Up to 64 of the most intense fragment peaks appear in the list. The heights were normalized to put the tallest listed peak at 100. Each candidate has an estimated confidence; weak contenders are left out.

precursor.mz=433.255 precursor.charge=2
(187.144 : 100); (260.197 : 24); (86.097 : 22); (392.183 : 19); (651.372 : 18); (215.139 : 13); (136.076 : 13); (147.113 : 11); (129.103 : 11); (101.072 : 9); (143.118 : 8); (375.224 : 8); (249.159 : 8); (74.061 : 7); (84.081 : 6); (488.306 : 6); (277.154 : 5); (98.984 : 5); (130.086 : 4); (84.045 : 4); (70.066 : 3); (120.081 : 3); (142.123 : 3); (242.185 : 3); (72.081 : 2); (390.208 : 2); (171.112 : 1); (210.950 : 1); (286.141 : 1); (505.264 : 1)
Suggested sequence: TLYLDLK, 99%
Modifications: none | Calculated monoisotopic mass: 864.4957 Da | Share of listed intensity explained: 87% | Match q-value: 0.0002 | Observed mass: 864.495 Da | Order not shown by the fragments: T1-L2
Identified fragments:
74.061	a1
84.081	Imm-K-NH3
86.097	Imm-L/I
129.103	y1-H2O
130.086	y1-NH3
136.076	Imm-Y
147.113	y1
187.144	a2
215.139	b2
242.185	y2-H2O
249.159	int LY-CO
260.197	y2
277.154	int LY
375.224	y3
392.183	int YLD
488.306	y4
505.264	int LYLD
651.372	y5

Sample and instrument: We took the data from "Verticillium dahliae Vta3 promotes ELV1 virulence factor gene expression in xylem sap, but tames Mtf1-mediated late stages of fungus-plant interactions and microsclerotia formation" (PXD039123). Sample species: Verticillium dahliae JR2. Sample conditions: strain: JR2; material: mycelium; medium: potato dextrose medium; time: 5 days growth; extract: GFP-Trap pull-down eluate. Protein digestion was performed with trypsin. Instrument | Q Exactive HF. Note that fragments of known charge are reported as if singly charged.